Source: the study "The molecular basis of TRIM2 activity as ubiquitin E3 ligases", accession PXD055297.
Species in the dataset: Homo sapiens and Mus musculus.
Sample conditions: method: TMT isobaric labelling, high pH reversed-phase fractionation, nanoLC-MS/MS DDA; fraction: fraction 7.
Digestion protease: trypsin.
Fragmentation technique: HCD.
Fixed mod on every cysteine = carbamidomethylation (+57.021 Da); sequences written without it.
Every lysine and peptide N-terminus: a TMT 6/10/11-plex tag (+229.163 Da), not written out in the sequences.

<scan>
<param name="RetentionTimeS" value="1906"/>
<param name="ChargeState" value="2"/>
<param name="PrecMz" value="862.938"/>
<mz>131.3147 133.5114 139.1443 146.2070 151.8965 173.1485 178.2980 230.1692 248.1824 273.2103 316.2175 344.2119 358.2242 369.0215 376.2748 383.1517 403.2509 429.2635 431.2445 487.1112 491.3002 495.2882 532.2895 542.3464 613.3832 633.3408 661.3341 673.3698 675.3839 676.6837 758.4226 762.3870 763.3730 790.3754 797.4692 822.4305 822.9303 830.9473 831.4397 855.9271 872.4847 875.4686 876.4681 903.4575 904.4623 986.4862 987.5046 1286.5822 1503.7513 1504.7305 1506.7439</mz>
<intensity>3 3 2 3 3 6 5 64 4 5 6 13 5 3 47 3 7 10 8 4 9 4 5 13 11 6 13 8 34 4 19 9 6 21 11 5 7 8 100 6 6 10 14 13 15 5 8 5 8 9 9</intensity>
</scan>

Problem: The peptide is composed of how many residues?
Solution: Its length is 11 residues.

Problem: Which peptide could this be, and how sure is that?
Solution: NSTEEIM(ox)PSDK (confidence 0.99)

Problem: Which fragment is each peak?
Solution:
- intact tag, 230.1692
- a1+, 316.2175
- b1+, 344.2119
- y1+, 376.2748
- a2+, 403.2509
- b2+, 431.2445
- y2+, 491.3002
- b3+, 532.2895
- a4+, 633.3408
- b4+, 661.3341
- y4+, 675.3839
- y5-CH4SO+, 758.4226
- b5+, 790.3754
- a6+, 875.4686
- b6+, 903.4575